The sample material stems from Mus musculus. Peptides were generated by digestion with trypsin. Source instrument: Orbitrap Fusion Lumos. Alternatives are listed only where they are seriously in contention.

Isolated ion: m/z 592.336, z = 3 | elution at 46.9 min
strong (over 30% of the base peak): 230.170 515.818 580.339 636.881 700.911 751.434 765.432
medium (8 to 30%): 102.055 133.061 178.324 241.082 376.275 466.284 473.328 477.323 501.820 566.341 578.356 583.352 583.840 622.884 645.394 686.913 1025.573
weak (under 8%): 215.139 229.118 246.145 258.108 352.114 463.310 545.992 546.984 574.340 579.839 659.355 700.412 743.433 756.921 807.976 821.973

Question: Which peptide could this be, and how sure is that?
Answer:
1. [+229.1629]-TNEK[+229.1629]VELQELN (99%)

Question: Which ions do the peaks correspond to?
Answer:
102.055: imm E
133.061: y1
229.118: y2-NH3
230.170: cleaved tag
246.145: y2
258.108: internal QE
466.284: b4(2+)
515.818: b5(2+)
580.339: b6(2+)
636.881: b7(2+)
700.911: b8(2+)
756.921: b9-NH3(2+)
765.432: b9(2+)
821.973: b10(2+)

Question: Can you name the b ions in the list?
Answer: b4, b5, b6, b7, b8, b9 and b10.